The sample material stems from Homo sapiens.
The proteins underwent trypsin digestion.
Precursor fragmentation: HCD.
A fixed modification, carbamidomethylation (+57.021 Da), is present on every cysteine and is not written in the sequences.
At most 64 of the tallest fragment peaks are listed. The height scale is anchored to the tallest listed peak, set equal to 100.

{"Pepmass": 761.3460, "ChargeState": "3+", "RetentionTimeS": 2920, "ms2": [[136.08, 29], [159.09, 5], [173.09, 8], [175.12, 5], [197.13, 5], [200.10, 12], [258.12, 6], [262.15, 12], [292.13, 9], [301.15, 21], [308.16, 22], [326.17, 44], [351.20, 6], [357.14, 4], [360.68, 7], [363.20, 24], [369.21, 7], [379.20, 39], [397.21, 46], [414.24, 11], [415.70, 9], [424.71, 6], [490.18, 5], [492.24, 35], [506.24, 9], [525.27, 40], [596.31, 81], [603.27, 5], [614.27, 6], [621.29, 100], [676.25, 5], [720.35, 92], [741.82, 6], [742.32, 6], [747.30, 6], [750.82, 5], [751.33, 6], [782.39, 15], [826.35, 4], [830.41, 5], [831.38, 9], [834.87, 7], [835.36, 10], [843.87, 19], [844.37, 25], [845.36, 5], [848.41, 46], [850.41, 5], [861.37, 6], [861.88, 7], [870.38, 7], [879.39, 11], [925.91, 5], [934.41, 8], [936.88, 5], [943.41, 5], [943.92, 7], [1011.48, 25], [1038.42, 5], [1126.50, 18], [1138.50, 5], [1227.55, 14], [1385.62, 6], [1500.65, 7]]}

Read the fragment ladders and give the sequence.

With a charge of 3+, the precursor at m/z 761.3460 amounts to 2281.016 Da as a neutral molecule.

y series (read from the C-terminus; start 19.018, water plus a proton):
y1 175.12: +156.10 = R
y2 262.15: +87.03 = S
y3 363.20: +101.05 = T
y4 492.24: +129.04 = E
y5 621.29: +129.05 = E
y6 720.35: +99.06 = V
y7 848.41: +128.06 = Q
y8 1011.48: +163.07 = Y
y9 1126.50: +115.02 = D
y10 1227.55: +101.05 = T
y12 1385.62: +158.07 = a gap (could be A + S, or G + T, in either order)
y13 1500.65: +115.03 = D
Going from the last y ion to the whole peptide (MH+): 781.37 = residues not identified by this step

b series from the N-terminal end, starting value H+ (1.007):
b 326.17: +325.16 = residues not identified by this step
b 397.21: +71.04 = A
b 525.27: +128.06 = Q
b 596.31: +71.04 = A
b 782.39: +186.08 = W

These singly charged ions give only part of the sequence: <gap 325.16>AQAWD<gap 158.07>TDYQVEETSR.

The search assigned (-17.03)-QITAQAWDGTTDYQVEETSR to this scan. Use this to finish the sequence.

- (-17.03)-QIT: calculated 325.164, observed 325.16
- GT: calculated 158.069, observed 158.07
Peptide mass: 2281.013 Da (calculated).

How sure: 99%
Assigned peaks: imm. Y at 136.08, imm. W at 159.09, internal TA at 173.09, y1 at 175.12, a2 at 197.13, internal AQ at 200.10, internal AW at 258.12, y2 at 262.15, internal YQ at 292.13, internal TAQ at 301.15, b3-H2O at 308.16, b3 at 326.17, y6^2 at 360.68, y3 at 363.20, a4 at 369.21, b4-H2O at 379.20, b4 at 397.21, internal ITAQ at 414.24, y7-H2O^2 at 415.70, y7^2 at 424.71, y4 at 492.24, y8^2 at 506.24, b5 at 525.27, b6 at 596.31, y5-H2O at 603.27, y5 at 621.29, y6 at 720.35, y13-H2O^2 at 741.82, y13-H2O^2 M+1 at 742.32, y13^2 at 750.82, y13^2 M+1 at 751.33, b7 at 782.39, y7-H2O at 830.41, y7-NH3 at 831.38, y14-H2O^2 at 834.87, y14-NH3^2 at 835.36, y14^2 at 843.87, y14^2 M+1 at 844.37, y7 at 848.41, y15-H2O^2 at 870.38, y15^2 at 879.39, y16-H2O^2 at 934.41, y16^2 at 943.41, y16^2 M+1 at 943.92, y8 at 1011.48, y9 at 1126.50, y10 at 1227.55, y12 at 1385.62, y13 at 1500.65